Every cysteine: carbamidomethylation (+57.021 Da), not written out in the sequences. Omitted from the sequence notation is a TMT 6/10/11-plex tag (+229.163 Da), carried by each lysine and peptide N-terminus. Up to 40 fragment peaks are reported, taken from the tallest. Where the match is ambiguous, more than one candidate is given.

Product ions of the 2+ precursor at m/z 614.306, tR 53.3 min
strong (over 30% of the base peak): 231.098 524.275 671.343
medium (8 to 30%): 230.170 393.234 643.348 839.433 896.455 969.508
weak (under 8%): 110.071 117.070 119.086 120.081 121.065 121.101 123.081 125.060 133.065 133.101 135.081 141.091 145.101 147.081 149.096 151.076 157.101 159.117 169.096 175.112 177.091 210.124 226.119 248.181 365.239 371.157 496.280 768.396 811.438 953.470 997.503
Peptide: YMFPAGTPD - 0.99
Formula: C54[13C]4H83N10[15N]O16S
Matched intensity: 82%
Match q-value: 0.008
Residues whose order the peaks leave open: P8-D9
Peak annotations: 231.098 -> y2; 671.343 -> b3; 524.275 -> b2; 393.234 -> b1; 643.348 -> a3; 896.455 -> b6; 839.433 -> b5; 230.170 -> cleaved tag; 969.508 -> a7; 120.081 -> immonium F; 496.280 -> a2; 371.157 -> y4-H2O; 811.438 -> a5; 365.239 -> a1; 768.396 -> b4; 226.119 -> int. PAG; 997.503 -> b7; 169.096 -> int. PA

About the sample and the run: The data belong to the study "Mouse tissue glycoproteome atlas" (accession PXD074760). This one is from Mus musculus. Recorded for this sample: strain: C57BL/6N; material: small intestine; extract: glycopeptide enriched (ZIC-HILIC); sex: 5 male and 5 female mice plus pooled reference in one TMT set. Proteolysis was carried out with trypsin. The measurements used Orbitrap Exploris 240 as the mass spectrometer and HCD for fragmentation.